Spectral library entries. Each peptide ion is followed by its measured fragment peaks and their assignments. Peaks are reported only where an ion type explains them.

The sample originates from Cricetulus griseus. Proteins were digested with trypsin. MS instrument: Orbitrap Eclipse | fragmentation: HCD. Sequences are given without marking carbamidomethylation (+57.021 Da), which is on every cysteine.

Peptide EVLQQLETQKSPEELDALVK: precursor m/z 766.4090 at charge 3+
201.123 -> 999 "a(2)"
211.108 -> 133 "b(2)-H2O"
229.118 -> 530 "b(2)"
242.150 -> 378 "LQ internal"
246.181 -> 179 "y(2)"
257.124 -> 234 "QQ internal"
284.198 -> 124 "ALV internal"
324.192 -> 261 "b(3)-H2O"
370.208 -> 125 "LQQ internal"
430.302 -> 181 "y(4)"
507.277 -> 238 "y(9)++"
580.316 -> 142 "b(5)-H2O"
614.847 -> 113 "y(11)++"
729.387 -> 199 "y(13)++"
793.915 -> 224 "y(14)++"
850.454 -> 371 "y(15)++"
905.980 -> 261 "y(16)-NH3++"
914.484 -> 307 "y(16)++"
970.002 -> 218 "b(17)++"
970.504 -> 333 "b(17)++ M+1"
978.520 -> 249 "y(17)++"
979.019 -> 402 "y(17)++ M+1"
1013.545 -> 643 "y(9)"
1035.063 -> 413 "y(18)++"
1100.580 -> 524 "y(10)"
1228.679 -> 142 "y(11)"
Est. probability: 99%

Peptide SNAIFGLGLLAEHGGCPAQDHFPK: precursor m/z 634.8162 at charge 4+
185.055 -> 142 "b(2)-NH3"
185.127 -> 118 "AI internal"
202.082 -> 999 "b(2)"
205.097 -> 200 "FG internal"
228.134 -> 183 "GLG internal"
233.165 -> 146 "IF-CO internal"
244.093 -> 126 "QD internal"
244.165 -> 284 "y(2)"
261.160 -> 117 "IF internal"
273.119 -> 834 "b(3)"
299.170 -> 141 "NAI internal"
386.199 -> 116 "b(4)"
389.216 -> 323 "AIFG internal"
470.239 -> 141 "y(8)++"
611.961 -> 102 "y(17)+++"
675.805 -> 163 "y(12)++"
775.845 -> 319 "y(14)++"
832.384 -> 482 "y(15)++"
888.933 -> 126 "y(16)++"
917.437 -> 665 "y(17)++"
939.461 -> 114 "y(8)"
969.548 -> 383 "b(10)-NH3"
973.987 -> 123 "y(18)++"
1002.494 -> 448 "y(19)++"
1076.042 -> 115 "y(20)++"
1213.546 -> 132 "y(11)"
Est. probability: 99%